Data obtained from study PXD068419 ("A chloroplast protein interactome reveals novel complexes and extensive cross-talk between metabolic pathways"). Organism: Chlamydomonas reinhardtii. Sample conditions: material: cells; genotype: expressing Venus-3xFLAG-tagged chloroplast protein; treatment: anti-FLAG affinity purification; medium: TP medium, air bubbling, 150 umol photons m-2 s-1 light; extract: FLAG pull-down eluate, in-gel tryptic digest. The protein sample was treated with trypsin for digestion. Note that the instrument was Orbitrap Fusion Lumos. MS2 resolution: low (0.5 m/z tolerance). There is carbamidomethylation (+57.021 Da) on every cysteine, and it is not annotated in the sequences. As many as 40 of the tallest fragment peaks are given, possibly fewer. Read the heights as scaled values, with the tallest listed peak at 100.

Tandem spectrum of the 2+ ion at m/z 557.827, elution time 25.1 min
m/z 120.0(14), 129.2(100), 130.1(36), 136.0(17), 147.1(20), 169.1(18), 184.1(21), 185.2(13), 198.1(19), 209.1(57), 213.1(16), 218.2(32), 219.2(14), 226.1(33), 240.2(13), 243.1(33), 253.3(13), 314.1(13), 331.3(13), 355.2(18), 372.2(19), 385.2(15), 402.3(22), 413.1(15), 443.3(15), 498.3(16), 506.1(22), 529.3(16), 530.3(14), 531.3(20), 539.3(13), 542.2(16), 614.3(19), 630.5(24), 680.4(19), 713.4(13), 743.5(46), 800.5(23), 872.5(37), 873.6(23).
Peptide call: NKELVEALAK
Conf.: 0.99
Molecular formula: C49H87N13O16; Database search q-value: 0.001; Protein: NAD(P) transhydrogenase, mitochondrial (CHLRE_01g054500v5, A8JCP5); Location: 167-176; Observed mass: 1113.639 Da; Stretches of unproven order: N1-K2
Fragment matches:
129.2,y1-H2O+
147.1,y1+
218.2,y2+
226.1,b2-NH3+
243.1,b2+
331.3,y3+
355.2,b3-NH3+
372.2,b3+
385.2,y4-NH3+
402.3,y4+
531.3,y5+
630.5,y6+
713.4,b6+
743.5,y7+
872.5,y8+
873.6,y8+ isotope